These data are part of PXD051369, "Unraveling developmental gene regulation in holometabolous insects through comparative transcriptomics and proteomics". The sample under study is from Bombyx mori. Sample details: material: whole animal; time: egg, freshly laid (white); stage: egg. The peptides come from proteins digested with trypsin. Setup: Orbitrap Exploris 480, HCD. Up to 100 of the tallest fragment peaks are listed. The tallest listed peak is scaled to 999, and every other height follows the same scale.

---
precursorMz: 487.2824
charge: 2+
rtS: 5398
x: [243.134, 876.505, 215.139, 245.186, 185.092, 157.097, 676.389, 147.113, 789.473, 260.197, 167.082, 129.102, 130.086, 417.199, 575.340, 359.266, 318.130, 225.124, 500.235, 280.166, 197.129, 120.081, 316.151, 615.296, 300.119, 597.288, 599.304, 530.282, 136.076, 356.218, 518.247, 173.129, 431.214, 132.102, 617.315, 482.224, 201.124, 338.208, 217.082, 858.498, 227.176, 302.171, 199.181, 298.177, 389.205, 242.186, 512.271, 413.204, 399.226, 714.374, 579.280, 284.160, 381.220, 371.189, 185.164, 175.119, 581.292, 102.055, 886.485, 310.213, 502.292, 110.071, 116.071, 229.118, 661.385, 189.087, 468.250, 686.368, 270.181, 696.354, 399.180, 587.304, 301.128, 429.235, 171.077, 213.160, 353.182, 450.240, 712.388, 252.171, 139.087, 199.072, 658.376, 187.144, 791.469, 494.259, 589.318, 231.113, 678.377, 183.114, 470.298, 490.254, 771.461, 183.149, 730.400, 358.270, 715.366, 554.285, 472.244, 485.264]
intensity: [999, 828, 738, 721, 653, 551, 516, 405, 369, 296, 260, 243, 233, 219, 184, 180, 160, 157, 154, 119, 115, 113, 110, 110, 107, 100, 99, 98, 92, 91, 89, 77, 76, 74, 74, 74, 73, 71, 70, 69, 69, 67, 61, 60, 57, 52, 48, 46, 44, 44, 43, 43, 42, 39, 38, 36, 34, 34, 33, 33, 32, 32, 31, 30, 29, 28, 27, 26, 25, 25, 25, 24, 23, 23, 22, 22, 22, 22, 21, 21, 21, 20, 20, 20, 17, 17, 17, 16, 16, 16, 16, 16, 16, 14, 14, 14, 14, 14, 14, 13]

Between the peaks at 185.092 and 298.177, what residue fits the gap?
Gap 113.085: leucine or isoleucine (L/I), residue mass 113.084.

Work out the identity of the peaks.
147.113  y1 +K
260.197  y2 +L
359.266  y3 +V
575.340  y5 +SE
676.389  y6 +T
789.473  y7 +I
876.505  y8 +S
185.092  b2 +PS
298.177  b3 +I
399.226  b4 +T
615.296  b6 +SE
714.374  b7 +V
129.102  y1-H2O
130.086  y1-NH3
242.186  y2-H2O
470.298  y4-H2O
658.376  y6-H2O
771.461  y7-H2O
858.498  y8-H2O
167.082  b2-H2O
280.166  b3-H2O
468.250  b5-H2O
597.288  b6-H2O
696.354  b7-H2O
157.097  a2
270.181  a3
587.304  a6
686.368  a7
171.077  TS-H2O internal
173.129  SI-CO internal
183.114  SI-H2O internal
185.164  VL-CO internal
187.144  IT-CO internal
189.087  TS internal
197.129  IT-H2O internal
199.072  SE-H2O internal
201.124  SI internal
213.160  VL internal
215.139  IT internal
217.082  SE internal
229.118  EV internal
284.160  SIT-H2O internal
300.119  TSE-H2O internal
302.171  SIT internal
316.151  SEV internal
318.130  TSE internal
389.205  SITS internal
417.199  TSEV internal
429.235  SEVL internal
431.214  ITSE internal
102.055  E immonium

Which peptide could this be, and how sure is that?
PSITSEVLK (secure)

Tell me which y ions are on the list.
y1, y2, y3, y5, y6, y7 and y8.